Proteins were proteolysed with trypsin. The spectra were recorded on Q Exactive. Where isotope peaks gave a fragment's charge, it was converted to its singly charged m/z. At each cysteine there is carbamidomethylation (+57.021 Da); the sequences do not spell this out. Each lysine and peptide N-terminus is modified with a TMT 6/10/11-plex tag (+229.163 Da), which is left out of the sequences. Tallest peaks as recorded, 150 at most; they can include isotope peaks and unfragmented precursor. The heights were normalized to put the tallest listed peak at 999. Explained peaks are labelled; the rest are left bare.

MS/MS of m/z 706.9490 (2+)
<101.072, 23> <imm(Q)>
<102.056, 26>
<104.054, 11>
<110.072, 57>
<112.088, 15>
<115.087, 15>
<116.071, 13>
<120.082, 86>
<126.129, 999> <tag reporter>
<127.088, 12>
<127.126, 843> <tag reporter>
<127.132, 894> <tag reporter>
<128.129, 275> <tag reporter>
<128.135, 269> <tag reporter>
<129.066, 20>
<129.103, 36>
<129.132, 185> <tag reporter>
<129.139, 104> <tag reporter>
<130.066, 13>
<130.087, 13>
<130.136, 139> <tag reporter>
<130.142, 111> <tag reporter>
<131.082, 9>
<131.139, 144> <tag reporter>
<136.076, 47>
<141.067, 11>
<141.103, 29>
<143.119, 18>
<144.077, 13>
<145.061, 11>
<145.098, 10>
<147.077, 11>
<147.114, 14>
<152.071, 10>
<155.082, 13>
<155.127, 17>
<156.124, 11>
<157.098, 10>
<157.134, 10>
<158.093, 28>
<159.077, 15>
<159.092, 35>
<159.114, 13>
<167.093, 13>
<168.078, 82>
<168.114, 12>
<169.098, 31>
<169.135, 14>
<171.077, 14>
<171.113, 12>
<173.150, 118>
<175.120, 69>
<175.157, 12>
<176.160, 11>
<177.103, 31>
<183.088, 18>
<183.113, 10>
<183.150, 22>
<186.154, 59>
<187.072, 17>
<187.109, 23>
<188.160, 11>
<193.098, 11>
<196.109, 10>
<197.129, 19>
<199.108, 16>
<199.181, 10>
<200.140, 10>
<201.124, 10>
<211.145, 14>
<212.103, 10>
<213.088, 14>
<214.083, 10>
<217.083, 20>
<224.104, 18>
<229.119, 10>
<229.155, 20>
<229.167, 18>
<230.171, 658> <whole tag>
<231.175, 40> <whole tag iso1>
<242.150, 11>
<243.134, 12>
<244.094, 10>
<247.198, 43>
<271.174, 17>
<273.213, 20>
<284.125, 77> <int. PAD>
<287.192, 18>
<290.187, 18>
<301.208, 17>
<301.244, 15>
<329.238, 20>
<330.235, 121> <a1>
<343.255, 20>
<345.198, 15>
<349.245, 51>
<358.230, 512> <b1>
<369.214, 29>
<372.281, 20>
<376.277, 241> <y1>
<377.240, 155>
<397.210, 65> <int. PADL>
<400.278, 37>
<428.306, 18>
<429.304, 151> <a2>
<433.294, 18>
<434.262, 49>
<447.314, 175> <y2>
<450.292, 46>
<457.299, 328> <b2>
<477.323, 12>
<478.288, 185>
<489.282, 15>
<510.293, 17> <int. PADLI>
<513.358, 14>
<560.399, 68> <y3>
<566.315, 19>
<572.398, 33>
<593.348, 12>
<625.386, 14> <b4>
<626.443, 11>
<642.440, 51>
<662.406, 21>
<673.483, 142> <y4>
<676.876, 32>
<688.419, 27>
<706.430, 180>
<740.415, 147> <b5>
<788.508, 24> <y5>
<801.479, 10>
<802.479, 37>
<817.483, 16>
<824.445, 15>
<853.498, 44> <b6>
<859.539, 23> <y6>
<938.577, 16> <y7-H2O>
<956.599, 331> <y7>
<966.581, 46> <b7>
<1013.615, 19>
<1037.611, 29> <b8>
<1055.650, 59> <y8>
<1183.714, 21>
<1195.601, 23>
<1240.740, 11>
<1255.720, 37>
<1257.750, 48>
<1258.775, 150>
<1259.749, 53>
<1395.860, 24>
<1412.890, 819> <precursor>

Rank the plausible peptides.
QVPADLIAK
Posterior probability: 0.99

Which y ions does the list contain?
y1, y2, y3, y4, y5, y6, y7 and y8.

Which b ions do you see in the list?
b1, b2, b4, b5, b6, b7 and b8.

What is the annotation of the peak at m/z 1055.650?
The peak at m/z 1055.650 is y8: the last 8 residues (VPADLIAK), charge 1+.